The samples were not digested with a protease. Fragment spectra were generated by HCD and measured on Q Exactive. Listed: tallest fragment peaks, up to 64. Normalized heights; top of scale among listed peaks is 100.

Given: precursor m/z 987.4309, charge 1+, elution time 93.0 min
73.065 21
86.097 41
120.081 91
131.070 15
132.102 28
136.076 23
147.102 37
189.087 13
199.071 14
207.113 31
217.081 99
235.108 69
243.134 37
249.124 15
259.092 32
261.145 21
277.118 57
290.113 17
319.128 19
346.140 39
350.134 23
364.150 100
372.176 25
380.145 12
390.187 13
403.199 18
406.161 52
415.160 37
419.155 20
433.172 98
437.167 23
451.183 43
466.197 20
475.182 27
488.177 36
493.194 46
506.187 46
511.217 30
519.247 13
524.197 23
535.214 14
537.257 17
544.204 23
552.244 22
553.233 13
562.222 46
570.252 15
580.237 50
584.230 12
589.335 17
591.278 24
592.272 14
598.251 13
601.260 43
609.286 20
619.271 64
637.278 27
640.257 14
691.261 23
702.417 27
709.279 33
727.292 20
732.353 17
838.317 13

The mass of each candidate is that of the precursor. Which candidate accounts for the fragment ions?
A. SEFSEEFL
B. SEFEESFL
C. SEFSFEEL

Best fit: C
b and y ions matched to peaks: 6 for A, 5 for B and 9 for C.

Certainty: secure, 99%
Fragment matches:
86.10 Imm-L/I
120.08 Imm-F
132.10 y1
189.09 a2
217.08 b2
243.13 y2-H2O
261.15 y2
364.15 b3
372.18 y3-H2O
390.19 y3
406.16 internal FEE
433.17 b4-H2O
451.18 b4
493.19 internal SFEE
511.22 internal EFSF
519.25 y4-H2O
537.26 y4
570.25 a5
580.24 b5-H2O
598.25 b5
709.28 b6-H2O
727.29 b6
838.32 b7-H2O